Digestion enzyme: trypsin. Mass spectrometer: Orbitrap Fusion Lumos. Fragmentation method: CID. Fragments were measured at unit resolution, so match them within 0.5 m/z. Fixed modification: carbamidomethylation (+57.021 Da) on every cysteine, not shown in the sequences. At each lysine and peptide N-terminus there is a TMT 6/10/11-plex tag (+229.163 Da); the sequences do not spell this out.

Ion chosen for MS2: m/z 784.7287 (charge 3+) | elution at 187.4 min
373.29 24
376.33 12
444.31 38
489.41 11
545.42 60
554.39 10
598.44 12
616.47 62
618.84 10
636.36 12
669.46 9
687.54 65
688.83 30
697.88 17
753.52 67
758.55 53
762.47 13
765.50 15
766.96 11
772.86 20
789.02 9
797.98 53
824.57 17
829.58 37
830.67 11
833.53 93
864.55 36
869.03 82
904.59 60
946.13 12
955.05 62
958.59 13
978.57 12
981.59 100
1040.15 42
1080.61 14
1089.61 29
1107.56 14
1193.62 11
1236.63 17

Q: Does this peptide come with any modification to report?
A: No modification to report.

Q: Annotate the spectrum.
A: y3 (373.29) | y4 (444.31) | y5 (545.42) | y6 (616.47) | y7 (687.54) | y8 (758.55) | y9 (829.58) | y10 (958.59) | b3 (636.36) | b4 (765.50) | b5 (864.55) | b6 (978.57) | b7 (1107.56) | b7++ (554.39) | b8 (1236.63) | b8++ (618.84) | b10++ (697.88) | b11++ (762.47) | b12++ (797.98) | b13++ (833.53) | b14++ (869.03) | b15++ (904.59) | b16++ (955.05) | b18++ (1040.15) | y6-H2O (598.44) | y7-H2O (669.46) | b10-H2O++ (688.83) | b11-H2O++ (753.52) | b12-H2O++ (789.02) | b13-H2O++ (824.57) | b16-H2O++ (946.13) | b19-H2O++ (1080.61) | b7-H2O or b19++ (1089.61) | y9 iso1 (830.67)

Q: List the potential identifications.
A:
- CFVEVNEEGTEAAAATAVVR | high